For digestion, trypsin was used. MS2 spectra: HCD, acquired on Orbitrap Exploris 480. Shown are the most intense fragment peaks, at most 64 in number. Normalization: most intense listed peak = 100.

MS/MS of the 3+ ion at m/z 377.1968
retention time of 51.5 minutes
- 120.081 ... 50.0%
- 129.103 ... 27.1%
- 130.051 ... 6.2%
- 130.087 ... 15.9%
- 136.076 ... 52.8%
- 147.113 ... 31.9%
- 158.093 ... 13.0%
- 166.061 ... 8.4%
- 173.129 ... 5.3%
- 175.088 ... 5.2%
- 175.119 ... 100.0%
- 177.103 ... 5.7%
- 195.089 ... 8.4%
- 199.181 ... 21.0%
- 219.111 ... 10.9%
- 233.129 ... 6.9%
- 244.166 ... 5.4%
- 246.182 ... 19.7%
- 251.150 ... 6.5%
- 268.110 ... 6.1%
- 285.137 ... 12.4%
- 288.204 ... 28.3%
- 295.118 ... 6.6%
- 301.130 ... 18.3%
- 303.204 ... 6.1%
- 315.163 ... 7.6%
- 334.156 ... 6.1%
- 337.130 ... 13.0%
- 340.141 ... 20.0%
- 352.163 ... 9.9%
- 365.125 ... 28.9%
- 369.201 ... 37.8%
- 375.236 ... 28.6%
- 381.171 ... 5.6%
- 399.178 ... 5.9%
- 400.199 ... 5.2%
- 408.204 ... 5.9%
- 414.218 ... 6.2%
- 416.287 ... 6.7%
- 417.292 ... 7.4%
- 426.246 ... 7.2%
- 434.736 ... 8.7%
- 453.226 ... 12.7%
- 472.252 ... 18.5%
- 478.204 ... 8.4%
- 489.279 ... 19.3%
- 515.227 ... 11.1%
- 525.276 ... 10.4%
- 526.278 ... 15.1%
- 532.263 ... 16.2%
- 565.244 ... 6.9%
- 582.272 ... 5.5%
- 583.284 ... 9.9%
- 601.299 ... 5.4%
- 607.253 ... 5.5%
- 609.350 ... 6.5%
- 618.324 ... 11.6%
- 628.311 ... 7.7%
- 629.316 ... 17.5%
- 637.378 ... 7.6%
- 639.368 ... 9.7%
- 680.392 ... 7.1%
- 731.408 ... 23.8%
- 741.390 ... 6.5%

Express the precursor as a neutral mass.
1128.569 Da, where the mass equals 3 times (m/z − 1.00728).

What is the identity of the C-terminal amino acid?
Arginine, written R.

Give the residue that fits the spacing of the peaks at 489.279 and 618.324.
Subtraction gives 129.045, which matches the residue mass of glutamate (E) (129.043).

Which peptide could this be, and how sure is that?
  NFHLENSLR (confident)

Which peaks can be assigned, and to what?
- 120.081: imm(F)
- 158.093: y1-17
- 175.119: y1
- 288.204: y2
- 375.236: y3
- 381.171: b3-18
- 399.178: b3
- 434.736: y7^2
- 472.252: y4-17
- 489.279: y4
- 601.299: y5-17
- 618.324: y5
- 731.408: y6
Likely co-fragmented peptide: LYHVDMNPYGHR (4+), giving y3 369.201, b3 414.218, y4 532.263, b5 628.311, y5 629.316